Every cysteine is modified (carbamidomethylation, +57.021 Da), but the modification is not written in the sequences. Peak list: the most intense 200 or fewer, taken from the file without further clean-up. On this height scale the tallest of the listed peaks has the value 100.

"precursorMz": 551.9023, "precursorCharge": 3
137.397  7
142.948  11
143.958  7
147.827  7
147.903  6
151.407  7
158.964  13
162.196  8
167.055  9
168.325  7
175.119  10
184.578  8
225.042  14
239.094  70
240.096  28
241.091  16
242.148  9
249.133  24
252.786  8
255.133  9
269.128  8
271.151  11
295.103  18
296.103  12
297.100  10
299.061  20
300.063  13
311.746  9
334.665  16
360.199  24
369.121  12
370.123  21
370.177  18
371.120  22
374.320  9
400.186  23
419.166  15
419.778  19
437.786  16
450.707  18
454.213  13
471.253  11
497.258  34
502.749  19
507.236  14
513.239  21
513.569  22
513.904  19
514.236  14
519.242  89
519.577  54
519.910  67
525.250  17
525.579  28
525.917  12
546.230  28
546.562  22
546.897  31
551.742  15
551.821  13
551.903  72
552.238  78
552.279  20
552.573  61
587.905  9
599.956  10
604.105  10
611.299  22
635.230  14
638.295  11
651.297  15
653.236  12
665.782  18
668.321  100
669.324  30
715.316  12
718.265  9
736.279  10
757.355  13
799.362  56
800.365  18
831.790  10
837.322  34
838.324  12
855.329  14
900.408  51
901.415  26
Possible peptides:
  RNS[+79.9663]NTTTMGNHNAR - 98%
PTMs: phosphorylation on S3
Molecular formula: C59H101N26O26PS
Calculated mass: 1652.6839 Da
Precursor mass error: +0.7 ppm
Share of listed intensity explained: 59%
Cleavages seen: 9 of 13
Order not fixed by the main ion series: R1-N2, S3-T5, N12-A13
Peak identities: y6 = 668.321, precursor-H3PO4^3 = 519.242, precursor^3 M+1 = 552.238, precursor^3 = 551.903, precursor-H3PO4^3 M+2 = 519.910, precursor^3 M+2 = 552.573, y7 = 799.362, precursor-H3PO4^3 M+1 = 519.577, y8 = 900.408, y4 = 497.258, b7-H2O = 837.322, precursor-NH3^3 M+2 = 546.897, y6 M+1 = 669.324, precursor-NH3^3 = 546.230, y8 M+1 = 901.415, y3 = 360.199, y4^2 = 249.133, y7^2 = 400.186, y5 = 611.299, precursor-NH3^3 M+1 = 546.562, y7 M+1 = 800.365, y8^2 = 450.707, y6^2 = 334.665, y6-NH3 = 651.297, b7-H2O^2 = 419.166, b5-H2O = 635.230, b7 = 855.329, b7-H3PO4 = 757.355, b4-H3PO4 = 454.213, b7-H2O M+1 = 838.324, b5 = 653.236, b2 = 271.151, b6-H2O = 736.279, y1 = 175.119

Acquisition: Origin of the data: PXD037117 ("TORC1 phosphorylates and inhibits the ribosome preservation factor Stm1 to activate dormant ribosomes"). Organisms in this study: Saccharomyces cerevisiae and Homo sapiens. Conditions of this sample: extract: phosphopeptides (Fe(III)-IMAC enrichment). The data come from Orbitrap Fusion Lumos.